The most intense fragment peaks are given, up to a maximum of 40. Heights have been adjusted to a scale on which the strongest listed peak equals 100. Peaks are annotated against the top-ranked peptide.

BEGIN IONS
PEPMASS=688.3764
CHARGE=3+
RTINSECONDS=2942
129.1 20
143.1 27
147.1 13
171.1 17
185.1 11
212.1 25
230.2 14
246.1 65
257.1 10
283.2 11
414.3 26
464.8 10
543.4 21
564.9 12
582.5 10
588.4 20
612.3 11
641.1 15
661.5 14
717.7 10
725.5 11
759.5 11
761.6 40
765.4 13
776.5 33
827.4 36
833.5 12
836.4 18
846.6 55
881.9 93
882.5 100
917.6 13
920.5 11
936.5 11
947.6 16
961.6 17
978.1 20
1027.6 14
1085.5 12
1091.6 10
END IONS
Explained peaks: 246.1: y2 | 1085.5: y10 | 543.4: y10++ | 661.5: y12++ | 717.7: y13++ | 761.6: y14++ | 846.6: y16++ | 564.9: y16+++ | 881.9: y17++ | 588.4: y17+++ | 917.6: y18++ | 641.1: y19+++ | 143.1: b2 | 230.2: b3 | 212.1: b3-H2O | 283.2: b4-H2O
Candidates, best first:
1) AASAAGLSIHVPFAPGRVDAR (0.99)
PTMs: none; Molecular formula: C91H147N29O26; Monoisotopic mass: 2062.1072 Da; Mass error: +0.1 ppm; Explained intensity: 49%; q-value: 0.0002; Precursor neutral mass: 2062.107 Da; Stretches of unproven order: G6-L7, H10-V11, P12-D19, A20-R21

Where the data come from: Protease: trypsin. Fragment spectra were generated by HCD and measured on Orbitrap Fusion. The fragment scans are low resolution (about ±0.5 m/z).